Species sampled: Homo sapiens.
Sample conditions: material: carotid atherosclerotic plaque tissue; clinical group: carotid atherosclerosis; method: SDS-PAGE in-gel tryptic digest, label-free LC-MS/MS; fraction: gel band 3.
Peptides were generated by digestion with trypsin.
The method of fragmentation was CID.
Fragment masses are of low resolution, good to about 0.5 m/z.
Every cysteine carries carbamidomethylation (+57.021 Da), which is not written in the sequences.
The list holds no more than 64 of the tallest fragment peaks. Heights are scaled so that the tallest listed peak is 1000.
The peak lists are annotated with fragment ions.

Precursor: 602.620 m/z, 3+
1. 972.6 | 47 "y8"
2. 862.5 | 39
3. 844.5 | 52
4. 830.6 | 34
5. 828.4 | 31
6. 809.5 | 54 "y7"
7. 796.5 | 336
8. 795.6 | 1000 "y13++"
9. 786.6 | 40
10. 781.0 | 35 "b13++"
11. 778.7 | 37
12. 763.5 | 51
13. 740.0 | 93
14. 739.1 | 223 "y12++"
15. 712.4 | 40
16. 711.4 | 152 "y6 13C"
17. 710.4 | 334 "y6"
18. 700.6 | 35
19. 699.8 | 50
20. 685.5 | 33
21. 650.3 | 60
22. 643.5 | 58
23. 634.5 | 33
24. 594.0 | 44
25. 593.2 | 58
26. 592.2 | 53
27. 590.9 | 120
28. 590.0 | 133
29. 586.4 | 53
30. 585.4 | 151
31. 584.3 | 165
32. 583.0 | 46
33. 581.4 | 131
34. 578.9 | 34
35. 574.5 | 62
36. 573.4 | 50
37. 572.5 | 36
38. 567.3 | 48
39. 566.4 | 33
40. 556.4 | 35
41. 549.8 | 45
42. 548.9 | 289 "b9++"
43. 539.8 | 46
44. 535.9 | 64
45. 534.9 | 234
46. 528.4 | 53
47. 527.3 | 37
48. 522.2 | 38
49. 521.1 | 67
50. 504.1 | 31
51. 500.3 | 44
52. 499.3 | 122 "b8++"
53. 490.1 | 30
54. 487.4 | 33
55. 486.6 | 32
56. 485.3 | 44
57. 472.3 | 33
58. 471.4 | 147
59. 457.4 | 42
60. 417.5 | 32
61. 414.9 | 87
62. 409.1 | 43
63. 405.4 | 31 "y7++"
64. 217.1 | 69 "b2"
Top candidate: SELGHYM[Oxidation]YVDSVYVK (confidence 98%)
PTMs: oxidation on M7 | Explained intensity: 41% | Bond coverage: 6 of 14 | Source protein: MAM domain-containing protein 2 (MAMDC2, Q7Z304) | Protein's organism: Homo sapiens | Measured neutral mass: 1804.838 Da